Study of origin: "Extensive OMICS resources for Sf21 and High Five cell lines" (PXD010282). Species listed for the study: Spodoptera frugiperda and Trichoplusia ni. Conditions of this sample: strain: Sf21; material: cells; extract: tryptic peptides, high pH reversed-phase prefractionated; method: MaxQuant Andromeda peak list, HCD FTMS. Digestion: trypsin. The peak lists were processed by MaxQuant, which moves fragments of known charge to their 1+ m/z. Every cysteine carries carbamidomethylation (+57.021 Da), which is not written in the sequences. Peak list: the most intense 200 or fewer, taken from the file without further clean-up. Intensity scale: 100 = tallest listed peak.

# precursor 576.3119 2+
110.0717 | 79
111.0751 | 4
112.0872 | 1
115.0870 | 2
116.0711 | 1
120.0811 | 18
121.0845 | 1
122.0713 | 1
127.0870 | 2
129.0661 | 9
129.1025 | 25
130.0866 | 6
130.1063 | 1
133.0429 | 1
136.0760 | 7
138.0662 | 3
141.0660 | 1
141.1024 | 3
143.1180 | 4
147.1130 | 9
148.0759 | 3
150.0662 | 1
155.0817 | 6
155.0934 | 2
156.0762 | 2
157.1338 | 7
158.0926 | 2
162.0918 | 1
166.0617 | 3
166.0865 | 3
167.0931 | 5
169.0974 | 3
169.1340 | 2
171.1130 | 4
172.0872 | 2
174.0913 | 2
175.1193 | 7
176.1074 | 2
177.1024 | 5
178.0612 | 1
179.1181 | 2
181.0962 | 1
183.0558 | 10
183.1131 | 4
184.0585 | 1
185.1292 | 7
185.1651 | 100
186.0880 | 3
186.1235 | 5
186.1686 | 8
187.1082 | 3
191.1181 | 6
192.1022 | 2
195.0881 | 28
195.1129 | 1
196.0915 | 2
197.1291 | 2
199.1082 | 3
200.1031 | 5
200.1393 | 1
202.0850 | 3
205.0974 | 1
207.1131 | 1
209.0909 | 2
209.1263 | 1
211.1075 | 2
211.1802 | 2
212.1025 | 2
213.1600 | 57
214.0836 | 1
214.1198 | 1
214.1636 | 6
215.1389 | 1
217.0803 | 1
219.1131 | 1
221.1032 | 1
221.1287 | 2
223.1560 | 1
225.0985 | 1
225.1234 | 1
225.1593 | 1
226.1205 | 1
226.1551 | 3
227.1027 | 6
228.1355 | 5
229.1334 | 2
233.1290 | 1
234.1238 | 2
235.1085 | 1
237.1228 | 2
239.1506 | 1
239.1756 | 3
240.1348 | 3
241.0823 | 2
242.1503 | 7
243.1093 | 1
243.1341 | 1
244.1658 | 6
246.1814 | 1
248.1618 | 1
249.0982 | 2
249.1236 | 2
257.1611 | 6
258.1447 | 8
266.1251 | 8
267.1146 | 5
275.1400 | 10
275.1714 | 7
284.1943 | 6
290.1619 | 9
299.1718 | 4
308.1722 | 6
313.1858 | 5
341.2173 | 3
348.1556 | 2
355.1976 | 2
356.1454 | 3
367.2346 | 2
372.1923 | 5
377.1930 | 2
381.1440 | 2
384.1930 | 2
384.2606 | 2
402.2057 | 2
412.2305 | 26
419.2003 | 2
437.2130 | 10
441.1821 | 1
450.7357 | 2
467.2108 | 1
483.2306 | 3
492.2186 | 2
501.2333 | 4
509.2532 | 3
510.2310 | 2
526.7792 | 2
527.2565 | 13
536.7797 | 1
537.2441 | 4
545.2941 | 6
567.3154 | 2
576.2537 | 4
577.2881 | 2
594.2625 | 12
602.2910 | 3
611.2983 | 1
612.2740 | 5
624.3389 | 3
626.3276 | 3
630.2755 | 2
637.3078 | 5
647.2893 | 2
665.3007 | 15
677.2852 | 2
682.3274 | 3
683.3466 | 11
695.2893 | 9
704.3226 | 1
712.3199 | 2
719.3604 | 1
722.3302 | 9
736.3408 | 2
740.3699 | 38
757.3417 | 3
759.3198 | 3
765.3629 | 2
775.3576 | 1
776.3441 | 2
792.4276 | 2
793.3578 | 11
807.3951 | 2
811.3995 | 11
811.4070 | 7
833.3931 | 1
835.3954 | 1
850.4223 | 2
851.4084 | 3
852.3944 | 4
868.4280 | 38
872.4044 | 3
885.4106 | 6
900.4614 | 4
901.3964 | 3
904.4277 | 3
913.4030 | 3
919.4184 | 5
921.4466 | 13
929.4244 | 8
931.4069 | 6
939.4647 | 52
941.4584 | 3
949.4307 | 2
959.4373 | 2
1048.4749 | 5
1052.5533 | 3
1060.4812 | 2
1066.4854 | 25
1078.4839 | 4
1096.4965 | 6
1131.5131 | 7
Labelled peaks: 147.1130 is y1 +K | 275.1714 is y2 +Q | 412.2305 is y3 +H | 527.2565 is y4 +D | 626.3276 is y5 +V | 683.3466 is y6 +G | 740.3699 is y7 +G | 811.4070 is y8 +A | 868.4280 is y9 +G | 939.4647 is y10 +A | 1052.5533 is y11 +L | 526.7792 is y11(2+) | 213.1600 is b2 +VL | 284.1943 is b3 +A | 341.2173 is b4 +G | 129.1025 is y1-H2O | 130.0866 is y1-NH3 | 257.1611 is y2-H2O | 258.1447 is y2-NH3 | 510.2310 is y4-NH3 | 850.4223 is y9-H2O | 851.4084 is y9-NH3 | 921.4466 is y10-H2O | 185.1651 is a2 | 129.0661 is int. AG | 157.1338 is int. LA-CO | 185.1292 is int. LA | 186.0880 is int. GAG | 200.1031 is int. AGA | 214.1198 is int. GGV | 242.1503 is int. LAG | 243.1093 is int. GAGG | 266.1251 is int. HQ | 313.1858 is int. LAGA | 110.0717 is imm. H | 111.0751 is imm. H isotope | 130.1063 is y1-H2O isotope | 186.1686 is a2 isotope | 214.1636 is b2 isotope
Top candidate: VLAGAGGVDHQK
Confidence in the match: 99%
Modified residues: none | Theoretical neutral mass: 1150.6095 Da | Error: -0.2 ppm | Explained intensity: 51% | Bond coverage: 11 of 11 | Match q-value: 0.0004 | Observed mass: 1150.609 Da | Peptide ends: one end was not made by the enzyme